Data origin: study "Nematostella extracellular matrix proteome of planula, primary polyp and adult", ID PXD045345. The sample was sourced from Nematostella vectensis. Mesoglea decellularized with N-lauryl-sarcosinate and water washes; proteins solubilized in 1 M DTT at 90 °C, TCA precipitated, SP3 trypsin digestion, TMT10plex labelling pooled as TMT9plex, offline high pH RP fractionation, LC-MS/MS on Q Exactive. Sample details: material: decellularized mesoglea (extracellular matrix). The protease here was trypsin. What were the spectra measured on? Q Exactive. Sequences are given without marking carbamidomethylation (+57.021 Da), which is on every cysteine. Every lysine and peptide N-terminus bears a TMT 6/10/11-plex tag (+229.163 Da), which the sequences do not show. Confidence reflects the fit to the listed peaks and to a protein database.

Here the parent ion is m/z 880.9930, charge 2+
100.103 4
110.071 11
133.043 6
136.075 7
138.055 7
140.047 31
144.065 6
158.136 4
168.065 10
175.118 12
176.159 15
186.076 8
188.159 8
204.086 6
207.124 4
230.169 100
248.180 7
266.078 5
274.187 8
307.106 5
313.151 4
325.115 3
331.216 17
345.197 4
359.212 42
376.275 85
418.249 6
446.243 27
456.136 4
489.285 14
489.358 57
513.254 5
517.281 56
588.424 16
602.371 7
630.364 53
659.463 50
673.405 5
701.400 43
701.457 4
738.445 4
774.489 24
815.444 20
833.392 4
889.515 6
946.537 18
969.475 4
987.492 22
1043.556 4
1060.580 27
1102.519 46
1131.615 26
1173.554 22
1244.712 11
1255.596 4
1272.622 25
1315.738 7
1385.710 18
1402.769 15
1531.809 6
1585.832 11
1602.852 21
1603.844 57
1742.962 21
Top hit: ESALANGDDAVLK (confidence 0.99)
Formula: C70[13C]8H131N17[15N]2O26
Calculated monoisotopic mass: 1759.9722 Da
Precursor error: -0.4 ppm
Matched intensity: 74%
Organism: Nematostella vectensis
Residues the ladder does not order: none
Peak identities: 230.169 -> tag ion, 331.216 -> a1, 359.212 -> b1, 376.275 -> y1, 418.249 -> a2, 446.243 -> b2, 489.285 -> a3, 489.358 -> y2, 517.281 -> b3, 588.424 -> y3, 602.371 -> a4, 630.364 -> b4, 659.463 -> y4, 673.405 -> a5, 701.400 -> b5, 774.489 -> y5, 815.444 -> b6, 889.515 -> y6, 946.537 -> y7, 969.475 -> b8-H2O, 987.492 -> b8, 1043.556 -> y8-NH3, 1060.580 -> y8, 1102.519 -> b9, 1131.615 -> y9, 1173.554 -> b10, 1244.712 -> y10, 1255.596 -> b11-NH3, 1272.622 -> b11, 1315.738 -> y11, 1385.710 -> b12, 1402.769 -> y12